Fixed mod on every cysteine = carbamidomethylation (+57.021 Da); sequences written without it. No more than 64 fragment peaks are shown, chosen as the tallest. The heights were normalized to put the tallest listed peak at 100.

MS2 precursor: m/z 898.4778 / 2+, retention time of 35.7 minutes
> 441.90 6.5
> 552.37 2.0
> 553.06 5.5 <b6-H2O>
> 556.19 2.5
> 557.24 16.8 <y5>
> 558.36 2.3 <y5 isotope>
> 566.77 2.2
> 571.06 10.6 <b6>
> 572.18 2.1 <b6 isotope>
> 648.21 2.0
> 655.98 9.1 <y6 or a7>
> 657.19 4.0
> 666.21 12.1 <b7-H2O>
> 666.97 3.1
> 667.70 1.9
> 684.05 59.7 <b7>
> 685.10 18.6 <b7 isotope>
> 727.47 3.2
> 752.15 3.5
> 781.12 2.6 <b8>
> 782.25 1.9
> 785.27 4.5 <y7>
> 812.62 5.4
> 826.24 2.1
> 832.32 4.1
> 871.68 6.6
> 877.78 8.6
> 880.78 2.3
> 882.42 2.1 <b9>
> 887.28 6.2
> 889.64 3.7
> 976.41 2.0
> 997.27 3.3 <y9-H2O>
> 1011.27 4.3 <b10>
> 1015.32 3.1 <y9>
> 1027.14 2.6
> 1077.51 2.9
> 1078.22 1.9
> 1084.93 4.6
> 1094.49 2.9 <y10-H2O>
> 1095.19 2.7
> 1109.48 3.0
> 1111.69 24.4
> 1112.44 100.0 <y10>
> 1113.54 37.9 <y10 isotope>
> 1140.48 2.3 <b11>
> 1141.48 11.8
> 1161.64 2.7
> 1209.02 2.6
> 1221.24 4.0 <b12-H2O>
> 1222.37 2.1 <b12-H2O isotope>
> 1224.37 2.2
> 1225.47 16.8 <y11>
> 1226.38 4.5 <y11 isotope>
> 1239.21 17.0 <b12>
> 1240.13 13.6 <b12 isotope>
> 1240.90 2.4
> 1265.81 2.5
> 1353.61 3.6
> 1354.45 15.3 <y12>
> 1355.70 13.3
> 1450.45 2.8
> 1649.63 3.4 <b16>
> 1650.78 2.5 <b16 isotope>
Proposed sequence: GDLGVEIPTEEVPIAQ[+0.9840]K (good)
Mods: deamidation on Q16
Molecular formula: C79H130N18O29
Monoisotopic mass: 1794.9251 Da
Error: +8.9 ppm
Intensity explained: 70%
Cleavages seen: 9 of 16
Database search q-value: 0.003
From protein: Pyruvate kinase (C8U37_10753, A0A2T5ILI6)
Measured neutral mass: 1794.941 Da

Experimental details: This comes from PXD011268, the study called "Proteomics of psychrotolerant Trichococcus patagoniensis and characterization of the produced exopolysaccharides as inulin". The biological source of the sample is Trichococcus patagoniensis. Cells lysed by French press; 40 µg protein run briefly on SDS gel, Coomassie stained, reduced and carbamidomethylated, cut into 4 slices, in-gel trypsin digestion; nanoLC–LTQ-Orbitrap XL MS/MS. Experimental condition: strain: DSM 18806T; material: cells; treatment: growth at 30 °C; extract: French press lysate, in-gel tryptic digest; fraction: gel slice a. Digestion enzyme: trypsin. Ion dissociation was performed by CID. The fragment scans are low resolution (about ±0.5 m/z).